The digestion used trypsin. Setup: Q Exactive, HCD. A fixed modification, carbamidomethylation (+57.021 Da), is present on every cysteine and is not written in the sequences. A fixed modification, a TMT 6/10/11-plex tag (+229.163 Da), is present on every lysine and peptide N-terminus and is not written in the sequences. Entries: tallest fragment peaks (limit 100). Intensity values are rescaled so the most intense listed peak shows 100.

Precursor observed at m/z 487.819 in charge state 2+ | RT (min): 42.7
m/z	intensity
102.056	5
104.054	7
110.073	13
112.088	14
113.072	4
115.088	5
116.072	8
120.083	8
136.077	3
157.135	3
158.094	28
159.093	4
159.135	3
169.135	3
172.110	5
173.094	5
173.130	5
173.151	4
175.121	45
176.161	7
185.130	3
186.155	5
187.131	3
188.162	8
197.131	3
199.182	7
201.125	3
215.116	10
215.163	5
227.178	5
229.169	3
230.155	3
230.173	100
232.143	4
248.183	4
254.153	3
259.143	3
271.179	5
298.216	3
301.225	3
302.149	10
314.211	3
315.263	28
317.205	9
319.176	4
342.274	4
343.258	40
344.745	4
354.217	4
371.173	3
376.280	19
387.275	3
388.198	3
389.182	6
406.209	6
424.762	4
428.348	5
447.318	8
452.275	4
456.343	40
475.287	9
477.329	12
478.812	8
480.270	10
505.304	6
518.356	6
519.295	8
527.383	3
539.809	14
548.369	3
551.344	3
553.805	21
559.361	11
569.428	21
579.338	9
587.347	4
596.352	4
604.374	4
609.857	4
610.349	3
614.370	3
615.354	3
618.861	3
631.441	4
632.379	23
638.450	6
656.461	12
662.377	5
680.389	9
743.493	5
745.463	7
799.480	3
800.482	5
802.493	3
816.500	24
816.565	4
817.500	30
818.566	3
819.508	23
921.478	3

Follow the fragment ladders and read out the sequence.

The precursor at m/z 487.819 with charge 2+ has a neutral mass of 973.623 Da.

y ladder, starting at 19.018 for water plus a proton, read from the C-terminus:
y1 175.121: +156.103 = R
y2 232.143: +57.022 = G
y3 319.176: +87.033 = S
y4 406.209: +87.033 = S
y5 519.295: +113.086 = L/I
y6 632.379: +113.084 = L/I
Going from the last y ion to the whole peptide (MH+): 342.25 = L/I with the terminal +229.16

For the b series, read from the N-terminus and start from a proton (1.007):
b1 343.258: +342.251 = L/I with the terminal +229.16
b2 456.343: +113.085 = L/I
b3 569.428: +113.085 = L/I
b4 656.461: +87.033 = S
b5 743.493: +87.032 = S
Last b -> MH+ - H2O (whole peptide): 213.13 = perhaps G + R, or N + V (order unknown)

matched_peptide = ILLSSGR; calculated_mass = 973.612 Da. The masses do not tell L from I, so that choice is not read from the ladders.

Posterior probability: 0.99
Annotated peaks: 112.088 imm R-NH3 | 158.094 y1-NH3 | 175.121 y1 | 215.116 y2-NH3 | 230.173 cleaved tag | 232.143 y2 | 302.149 y3-NH3 | 314.211 internal-LLS | 315.263 a1 | 319.176 y3 | 343.258 b1 | 388.198 y4-H2O | 389.182 y4-NH3 | 406.209 y4 | 428.348 a2 | 456.343 b2 | 478.812 p-H2O 2+ | 519.295 y5 | 569.428 b3 | 614.370 y6-H2O | 615.354 y6-NH3 | 632.379 y6 | 638.450 b4-H2O | 656.461 b4 | 743.493 b5